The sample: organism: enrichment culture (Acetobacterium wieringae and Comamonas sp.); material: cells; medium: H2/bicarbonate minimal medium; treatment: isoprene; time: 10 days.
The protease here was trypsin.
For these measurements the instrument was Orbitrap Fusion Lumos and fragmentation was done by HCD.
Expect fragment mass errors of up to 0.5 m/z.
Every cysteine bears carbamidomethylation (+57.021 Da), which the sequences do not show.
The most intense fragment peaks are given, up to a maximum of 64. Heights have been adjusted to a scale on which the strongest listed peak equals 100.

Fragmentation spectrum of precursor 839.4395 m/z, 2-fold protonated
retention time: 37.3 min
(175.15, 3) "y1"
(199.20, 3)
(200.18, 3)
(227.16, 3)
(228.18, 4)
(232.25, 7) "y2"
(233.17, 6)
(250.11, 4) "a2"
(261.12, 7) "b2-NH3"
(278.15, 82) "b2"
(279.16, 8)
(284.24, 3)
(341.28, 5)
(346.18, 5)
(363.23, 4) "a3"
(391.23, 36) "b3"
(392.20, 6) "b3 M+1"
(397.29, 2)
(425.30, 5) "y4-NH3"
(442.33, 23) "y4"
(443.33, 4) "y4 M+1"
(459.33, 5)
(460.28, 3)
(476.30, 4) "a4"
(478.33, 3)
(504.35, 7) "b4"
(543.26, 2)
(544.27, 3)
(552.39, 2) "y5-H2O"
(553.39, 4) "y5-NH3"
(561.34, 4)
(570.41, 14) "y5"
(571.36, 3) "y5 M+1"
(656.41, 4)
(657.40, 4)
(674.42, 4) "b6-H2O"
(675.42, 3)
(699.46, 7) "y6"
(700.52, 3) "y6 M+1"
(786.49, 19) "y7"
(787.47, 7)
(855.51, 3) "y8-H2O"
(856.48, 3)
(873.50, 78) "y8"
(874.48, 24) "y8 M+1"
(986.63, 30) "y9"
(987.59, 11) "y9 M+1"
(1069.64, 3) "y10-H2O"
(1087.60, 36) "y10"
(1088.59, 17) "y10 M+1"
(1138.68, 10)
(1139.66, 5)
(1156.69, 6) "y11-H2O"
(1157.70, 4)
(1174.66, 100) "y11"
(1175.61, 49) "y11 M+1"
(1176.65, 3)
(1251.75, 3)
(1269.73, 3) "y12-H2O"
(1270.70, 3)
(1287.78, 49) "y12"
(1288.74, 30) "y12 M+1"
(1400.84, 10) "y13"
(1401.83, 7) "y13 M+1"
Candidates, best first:
  YNILSTISSEQPIGR, probability 0.90
Mass error: -5.3 ppm; Explained intensity: 87%; Cleavages seen: 12 of 14; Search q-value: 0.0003; Order taken from the database: Y1-N2, P12-I13